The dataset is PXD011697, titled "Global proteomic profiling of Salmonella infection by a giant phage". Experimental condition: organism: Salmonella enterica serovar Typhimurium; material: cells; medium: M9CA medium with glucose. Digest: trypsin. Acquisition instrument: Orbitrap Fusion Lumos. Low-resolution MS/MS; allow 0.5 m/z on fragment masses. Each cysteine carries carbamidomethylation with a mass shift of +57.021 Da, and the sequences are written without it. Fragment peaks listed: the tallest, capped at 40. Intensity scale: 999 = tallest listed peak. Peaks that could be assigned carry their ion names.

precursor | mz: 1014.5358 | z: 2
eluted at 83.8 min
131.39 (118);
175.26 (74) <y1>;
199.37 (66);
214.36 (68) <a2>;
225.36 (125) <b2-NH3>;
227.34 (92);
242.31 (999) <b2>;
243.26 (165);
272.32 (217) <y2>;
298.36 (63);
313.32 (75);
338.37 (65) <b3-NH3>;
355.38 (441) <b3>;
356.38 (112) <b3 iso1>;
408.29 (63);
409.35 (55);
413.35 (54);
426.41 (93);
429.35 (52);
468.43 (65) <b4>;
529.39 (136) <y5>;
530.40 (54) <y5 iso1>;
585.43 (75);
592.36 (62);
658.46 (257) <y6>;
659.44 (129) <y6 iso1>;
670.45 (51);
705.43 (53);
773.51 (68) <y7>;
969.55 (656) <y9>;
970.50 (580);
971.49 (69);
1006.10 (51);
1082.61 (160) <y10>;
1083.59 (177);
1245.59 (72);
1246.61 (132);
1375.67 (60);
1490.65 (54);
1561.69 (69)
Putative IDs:
- LQILADEYLPVDESGIPR, probability 99%
Modifications: none | Calculated monoisotopic mass: 2027.0575 Da | Precursor error: -0.2 ppm | Backbone bonds with an ion: 10 of 17 | Precursor neutral mass: 2027.057 Da